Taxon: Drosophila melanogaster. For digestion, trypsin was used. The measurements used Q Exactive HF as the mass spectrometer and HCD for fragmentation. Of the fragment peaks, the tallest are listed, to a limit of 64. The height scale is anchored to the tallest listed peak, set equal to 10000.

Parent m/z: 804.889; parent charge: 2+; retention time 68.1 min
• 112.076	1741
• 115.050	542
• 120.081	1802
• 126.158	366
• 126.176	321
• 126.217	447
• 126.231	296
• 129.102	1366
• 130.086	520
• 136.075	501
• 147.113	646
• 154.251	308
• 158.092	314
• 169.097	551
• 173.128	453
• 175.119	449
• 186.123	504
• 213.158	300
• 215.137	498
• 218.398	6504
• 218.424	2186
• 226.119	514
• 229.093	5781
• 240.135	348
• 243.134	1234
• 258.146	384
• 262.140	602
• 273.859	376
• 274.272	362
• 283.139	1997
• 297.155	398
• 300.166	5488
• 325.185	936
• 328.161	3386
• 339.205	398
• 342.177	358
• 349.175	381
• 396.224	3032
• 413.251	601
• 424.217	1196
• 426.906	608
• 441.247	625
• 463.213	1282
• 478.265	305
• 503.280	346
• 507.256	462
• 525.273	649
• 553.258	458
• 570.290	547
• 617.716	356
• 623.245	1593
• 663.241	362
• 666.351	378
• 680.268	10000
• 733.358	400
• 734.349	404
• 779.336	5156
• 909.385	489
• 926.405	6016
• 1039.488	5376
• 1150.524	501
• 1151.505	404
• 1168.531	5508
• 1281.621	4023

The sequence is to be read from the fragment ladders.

With m/z 804.889 and charge 2+, the precursor has a neutral mass of 1607.763 Da.

y ladder as read from the C-terminus, with water plus a proton (19.018) as the base:
y1 147.113: +128.095 = K
y2 262.140: +115.027 = D
y3 349.175: +87.035 = S
y4 463.213: +114.038 = N
y5 623.245: +160.032 = C(+57.02)
y6 680.268: +57.023 = G
y7 779.336: +99.068 = V
y8 926.405: +147.069 = F
y9 1039.488: +113.083 = L/I
y10 1168.531: +129.043 = E
y11 1281.621: +113.090 = L/I
Step from the last y ion to MH+: 327.15 = an unread stretch

Reading the b ions from the N-terminus, with a proton (1.007) as the start:
b ion 115.050: +114.043 = possibly N, or G + G
b ion 229.093: +114.043 = N
b ion 328.161: +99.068 = V
b ion 441.247: +113.086 = L/I
b ion 570.290: +129.043 = E

That gives [gap 114.043]NVLELFVGC[Carbamidomethyl]NSDK; these steps do not settle the rest. I and L are not distinguished.

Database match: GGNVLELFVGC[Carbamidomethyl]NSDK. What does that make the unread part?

GG weighs 114.043, for the gap of 114.043.
Its calculated mass is 1607.761 Da, and the precursor gives 1607.763.

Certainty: very strong, 99%
Ions assigned: b2 at 115.050 | imm. F at 120.081 | y1-18 at 129.102 | y1-17 at 130.086 | y1 at 147.113 | int. VL at 213.158 | int. LE-28 at 215.137 | b3 at 229.093 | int. LE at 243.134 | y2 at 262.140 | a4 at 300.166 | b4 at 328.161 | y3 at 349.175 | a5 at 413.251 | b5-17 at 424.217 | b5 at 441.247 | y4 at 463.213 | b6-17 at 553.258 | b6 at 570.290 | y5 at 623.245 | y6-17 at 663.241 | b7-17 at 666.351 | y6 at 680.268 | y7 at 779.336 | y8-17 at 909.385 | y8 at 926.405 | y9 at 1039.488 | y10-18 at 1150.524 | y10-17 at 1151.505 | y10 at 1168.531 | y11 at 1281.621